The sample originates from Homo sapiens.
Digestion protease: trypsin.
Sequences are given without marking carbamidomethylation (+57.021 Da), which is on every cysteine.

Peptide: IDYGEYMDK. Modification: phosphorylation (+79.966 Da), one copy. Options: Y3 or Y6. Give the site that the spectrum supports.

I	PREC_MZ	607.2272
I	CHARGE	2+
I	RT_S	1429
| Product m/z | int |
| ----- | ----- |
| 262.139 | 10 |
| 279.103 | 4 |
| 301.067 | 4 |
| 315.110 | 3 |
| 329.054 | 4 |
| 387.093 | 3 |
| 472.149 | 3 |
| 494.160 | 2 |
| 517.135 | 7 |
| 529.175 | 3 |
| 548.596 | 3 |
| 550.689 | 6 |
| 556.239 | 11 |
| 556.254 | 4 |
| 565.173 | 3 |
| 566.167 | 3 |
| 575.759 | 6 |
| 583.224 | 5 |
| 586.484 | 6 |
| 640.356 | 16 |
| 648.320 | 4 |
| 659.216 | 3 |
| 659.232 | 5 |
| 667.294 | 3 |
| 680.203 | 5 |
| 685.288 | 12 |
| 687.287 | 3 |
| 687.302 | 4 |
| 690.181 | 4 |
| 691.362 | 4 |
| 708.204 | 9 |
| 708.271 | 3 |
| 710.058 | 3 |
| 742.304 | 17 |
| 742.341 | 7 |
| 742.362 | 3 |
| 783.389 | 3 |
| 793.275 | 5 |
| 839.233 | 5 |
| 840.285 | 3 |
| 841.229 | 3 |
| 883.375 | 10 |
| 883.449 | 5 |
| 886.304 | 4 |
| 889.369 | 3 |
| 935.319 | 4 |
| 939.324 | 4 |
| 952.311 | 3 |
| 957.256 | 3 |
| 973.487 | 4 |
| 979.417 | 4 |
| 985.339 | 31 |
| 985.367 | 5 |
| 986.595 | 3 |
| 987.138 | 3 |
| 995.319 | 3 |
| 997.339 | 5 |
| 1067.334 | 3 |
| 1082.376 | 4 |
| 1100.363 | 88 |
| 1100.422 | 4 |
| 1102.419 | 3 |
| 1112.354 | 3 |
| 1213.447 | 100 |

Site: Y3. Peptide: IDY(+79.97)GEYMDK. Looking at y(4) at 556.239, y(5) at 685.288 and y(6) at 742.304, the match is with Y3, not with Y6.

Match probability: 0.99
Annotation: {"y(2)": 262.139, "b(3)": 472.149, "b(4)": 529.175, "y(8)++": 550.689, "y(4)": 556.239, "y(5)": 685.288, "y(6)": 742.304, "b(7)": 952.311, "y(7)": 985.339, "b(8)": 1067.334, "y(8)": 1100.363, "precursor": 1213.447}